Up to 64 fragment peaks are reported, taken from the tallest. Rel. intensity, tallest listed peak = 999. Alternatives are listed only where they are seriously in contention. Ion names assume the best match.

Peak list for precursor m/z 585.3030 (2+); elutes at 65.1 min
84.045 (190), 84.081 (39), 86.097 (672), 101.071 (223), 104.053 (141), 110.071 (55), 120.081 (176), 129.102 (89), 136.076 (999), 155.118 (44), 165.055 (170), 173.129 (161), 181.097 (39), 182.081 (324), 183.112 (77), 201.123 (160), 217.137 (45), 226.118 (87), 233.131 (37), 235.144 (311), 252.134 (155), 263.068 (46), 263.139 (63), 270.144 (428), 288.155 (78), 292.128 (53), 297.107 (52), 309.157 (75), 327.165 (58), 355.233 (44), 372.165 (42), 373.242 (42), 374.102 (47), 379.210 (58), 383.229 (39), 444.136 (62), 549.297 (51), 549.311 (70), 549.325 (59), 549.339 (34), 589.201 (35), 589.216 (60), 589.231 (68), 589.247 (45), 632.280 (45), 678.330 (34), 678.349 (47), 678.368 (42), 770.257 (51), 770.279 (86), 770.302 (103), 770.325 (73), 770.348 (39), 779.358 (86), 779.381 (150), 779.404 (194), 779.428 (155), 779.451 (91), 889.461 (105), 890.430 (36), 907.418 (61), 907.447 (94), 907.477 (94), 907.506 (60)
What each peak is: 379.210 = y3 +RGF, 549.311 = y5 +GI, 678.349 = y6 +E, 779.404 = y7 +T, 907.477 = y8 +Q, 263.139 = b2 +VY, 889.461 = y8-H2O, 890.430 = y8-NH3, 235.144 = a2, 84.045 = imm E-H2O, 86.097 = imm L/I, 101.071 = imm Q, 120.081 = imm F, 136.076 = imm Y
Possible peptides:
#1 VYQTEGIRGF | 99%
Modified residues: none
Calculated monoisotopic mass: 1168.5877 Da
Mass error: +3.2 ppm
Backbone bonds with an ion: 5 of 9
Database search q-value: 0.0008
Protein match: Solute carrier family 25 member 33 (SLC25A33, Q9BSK2)
Species: Homo sapiens
Measured neutral mass: 1168.591 Da
Residues the ladder does not order: V1-Y2, G6-I7, R8-F10

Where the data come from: The sample is from Homo sapiens. Tissue or cell lysis in CHAPS buffer, MHC I immunoprecipitation with W6/32 antibody beads, acid elution, C18 stage-tip peptide isolation; nanoLC-MS/MS on Orbitrap (Q Exactive HF / HF-X), positive mode, data-dependent acquisition. Digestion: none; peptides measured without protease treatment.